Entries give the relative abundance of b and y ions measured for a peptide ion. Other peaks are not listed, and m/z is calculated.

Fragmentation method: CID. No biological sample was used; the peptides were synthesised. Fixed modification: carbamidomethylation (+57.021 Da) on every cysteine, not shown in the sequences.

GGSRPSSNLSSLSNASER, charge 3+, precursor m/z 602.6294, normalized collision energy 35
175.12 <2.3> "y1" / 179.60 <0.2> "b4^2+" / 196.10 <0.4> "y3^2+" / 202.08 <0.7> "b3" / 228.12 <1.3> "b5^2+"
288.64 <1.9> "y5^2+" / 304.16 <8.1> "y2" / 315.15 <2.3> "b7^2+" / 332.16 <1.0> "y6^2+" / 358.18 <4.8> "b4"
372.18 <4.7> "b8^2+" / 388.70 <3.7> "y7^2+" / 391.19 <28.5> "y3" / 428.72 <39.2> "b9^2+" / 432.21 <8.4> "y8^2+"
455.24 <7.4> "b5" / 462.23 <19.3> "y4" / 472.23 <41.5> "b10^2+" / 475.73 <11.5> "y9^2+" / 515.75 <18.6> "b11^2+"
532.27 <6.5> "y10^2+" / 542.27 <4.0> "b6" / 572.29 <46.9> "b12^2+" / 576.27 <68.0> "y5" / 589.29 <10.5> "y11^2+"
615.81 <37.7> "b13^2+" / 629.30 <3.3> "b7" / 632.81 <2.6> "y12^2+" / 663.31 <100.0> "y6" / 672.83 <8.8> "b14^2+"
676.33 <3.0> "y13^2+" / 708.35 <50.4> "b15^2+" / 743.34 <12.7> "b8" / 751.86 <19.6> "b16^2+" / 776.39 <19.8> "y7"
802.90 <6.0> "y15^2+" / 816.38 <14.4> "b17^2+" / 846.42 <9.1> "y16^2+" / 856.43 <13.0> "b9" / 863.42 <25.4> "y8"
943.46 <9.1> "b10" / 950.45 <16.6> "y9" / 1030.49 <6.6> "b11" / 1063.54 <0.8> "y10" / 1143.58 <1.4> "b12"

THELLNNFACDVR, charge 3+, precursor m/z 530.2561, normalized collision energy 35
175.12 <2.8> "y1" / 195.11 <0.1> "y3^2+" / 239.11 <0.5> "b2" / 241.12 <0.1> "b4^2+" / 274.19 <8.1> "y2"
275.13 <7.6> "y4^2+" / 297.67 <0.3> "b5^2+" / 310.64 <9.0> "y5^2+" / 354.69 <1.1> "b6^2+" / 368.16 <0.1> "b3"
384.18 <6.0> "y6^2+" / 389.21 <6.1> "y3" / 411.71 <8.3> "b7^2+" / 441.20 <4.4> "y7^2+" / 481.24 <3.2> "b4"
485.24 <100.0> "b8^2+" / 498.22 <11.8> "y8^2+" / 520.76 <41.3> "b9^2+" / 549.24 <41.3> "y4" / 554.76 <0.9> "y9^2+"
594.32 <3.1> "b5" / 600.78 <3.8> "b10^2+" / 620.28 <84.6> "y5" / 658.29 <8.2> "b11^2+" / 675.83 <0.6> "y11^2+"
708.37 <8.5> "b6" / 744.36 <0.5> "y12^2+" / 767.35 <6.4> "y6" / 822.41 <13.4> "b7" / 881.39 <1.4> "y7"
969.48 <4.0> "b8" / 995.44 <0.2> "y8" / 1040.52 <1.5> "b9"

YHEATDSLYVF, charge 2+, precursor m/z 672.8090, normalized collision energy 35
265.15 <11.0> "y2" / 301.13 <1.1> "b2" / 359.15 <1.9> "b6^2+" / 428.22 <3.3> "y3" / 430.17 <0.6> "b3"
459.20 <2.1> "b8^2+" / 501.21 <2.1> "b4" / 540.74 <34.3> "b9^2+" / 590.27 <100.0> "b10^2+" / 591.28 <30.5> "y10^2+"
602.26 <3.9> "b5" / 628.33 <4.1> "y5" / 717.28 <4.4> "b6" / 743.36 <1.0> "y6" / 804.32 <3.3> "b7"
844.41 <0.8> "y7" / 915.45 <0.3> "y8" / 917.40 <14.3> "b8" / 1044.49 <0.3> "y9" / 1080.46 <40.5> "b9"
1179.53 <11.8> "b10" / 1181.55 <0.4> "y10"

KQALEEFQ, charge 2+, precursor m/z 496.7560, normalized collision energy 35
147.08 <13.7> "y1" / 257.16 <3.0> "b2" / 285.67 <0.1> "b5^2+" / 294.14 <37.8> "y2" / 328.20 <8.3> "b3"
350.19 <0.5> "b6^2+" / 423.19 <28.2> "y3" / 441.28 <43.8> "b4" / 552.23 <33.2> "y4" / 570.32 <47.8> "b5"
665.31 <12.5> "y5" / 699.37 <45.7> "b6" / 736.35 <10.6> "y6" / 846.44 <100.0> "b7" / 864.41 <0.9> "y7"

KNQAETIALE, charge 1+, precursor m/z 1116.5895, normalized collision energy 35
332.18 <4.1> "y3" / 371.20 <40.7> "b3" / 442.24 <16.3> "b4" / 445.27 <3.3> "y4" / 546.31 <9.3> "y5"
571.28 <36.4> "b5" / 672.33 <18.1> "b6" / 675.36 <8.7> "y6" / 746.39 <5.2> "y7" / 785.42 <77.5> "b7"
856.45 <52.0> "b8" / 874.45 <3.7> "y8" / 969.54 <100.0> "b9" / 988.49 <86.0> "y9"

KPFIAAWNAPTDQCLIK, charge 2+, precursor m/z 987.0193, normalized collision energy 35
373.22 <8.0> "b3" / 373.28 <8.0> "y3" / 486.31 <14.8> "b4" / 500.27 <10.4> "b9^2+" / 523.27 <0.5> "y9^2+"
533.31 <7.9> "y4" / 548.80 <0.4> "b10^2+" / 557.34 <19.6> "b5" / 580.29 <0.6> "y10^2+" / 599.32 <1.2> "b11^2+"
628.38 <32.7> "b6" / 656.84 <1.7> "b12^2+" / 661.37 <55.7> "y5" / 673.33 <1.3> "y11^2+" / 708.85 <0.6> "y12^2+"
720.87 <1.5> "b13^2+" / 744.37 <1.0> "y13^2+" / 776.40 <7.7> "y6" / 800.88 <9.5> "b14^2+" / 800.91 <9.5> "y14^2+"
814.46 <48.4> "b7" / 857.42 <13.9> "b15^2+" / 877.44 <4.6> "y7" / 913.97 <11.9> "b16^2+" / 922.97 <22.4> "y16^2+"
928.50 <37.5> "b8" / 974.50 <100.0> "y8" / 999.54 <51.4> "b9" / 1045.53 <71.6> "y9" / 1096.59 <2.6> "b10"
1159.58 <83.0> "y10" / 1197.64 <5.6> "b11" / 1312.67 <65.6> "b12" / 1345.66 <78.5> "y11" / 1416.69 <53.7> "y12"
1440.73 <9.1> "b13" / 1487.73 <48.6> "y13" / 1600.76 <29.2> "b14" / 1600.82 <29.2> "y14" / 1713.84 <8.7> "b15"
1747.88 <15.4> "y15" / 1826.93 <4.3> "b16" / 1844.94 <3.5> "y16"

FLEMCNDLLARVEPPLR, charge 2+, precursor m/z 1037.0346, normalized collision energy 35
385.26 <3.4> "y3" / 390.20 <1.6> "b3" / 469.28 <1.3> "y8^2+" / 482.31 <76.2> "y4" / 521.24 <2.7> "b4"
525.82 <2.4> "y9^2+" / 582.37 <39.7> "y10^2+" / 611.35 <2.8> "y5" / 639.88 <2.0> "y11^2+" / 681.27 <3.1> "b5"
682.33 <10.1> "b11^2+" / 710.42 <10.5> "y6" / 795.32 <2.6> "b6" / 796.38 <3.3> "b13^2+" / 842.44 <35.2> "y14^2+"
844.91 <2.3> "b14^2+" / 866.52 <4.8> "y7" / 893.44 <13.9> "b15^2+" / 906.96 <12.5> "y15^2+" / 910.34 <8.7> "b7"
937.56 <5.9> "y8" / 949.98 <3.9> "b16^2+" / 963.50 <5.4> "y16^2+" / 1050.64 <1.9> "y9" / 1136.51 <1.7> "b9"
1163.73 <15.0> "y10" / 1207.55 <1.3> "b10" / 1278.75 <1.4> "y11" / 1363.65 <5.2> "b11" / 1392.80 <0.4> "y12"
1462.72 <4.8> "b12" / 1552.83 <0.7> "y13" / 1591.76 <100.0> "b13" / 1683.87 <0.9> "y14" / 1688.81 <1.6> "b14"
1785.87 <0.2> "b15" / 1812.91 <3.5> "y15" / 1898.95 <5.6> "b16" / 1925.99 <0.5> "y16"

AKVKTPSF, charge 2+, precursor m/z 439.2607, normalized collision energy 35
166.09 <8.5> "y1" / 200.14 <28.9> "b2" / 214.15 <0.1> "b4^2+" / 253.12 <4.0> "y2" / 264.68 <0.2> "b5^2+"
299.21 <9.3> "b3" / 313.21 <0.9> "b6^2+" / 339.69 <0.3> "y6^2+" / 350.17 <13.7> "y3" / 356.72 <11.2> "b7^2+"
403.74 <16.3> "y7^2+" / 427.30 <10.2> "b4" / 451.22 <10.8> "y4" / 528.35 <5.2> "b5" / 579.31 <25.8> "y5"
625.40 <1.5> "b6" / 678.38 <100.0> "y6" / 712.44 <8.8> "b7" / 806.48 <0.4> "y7"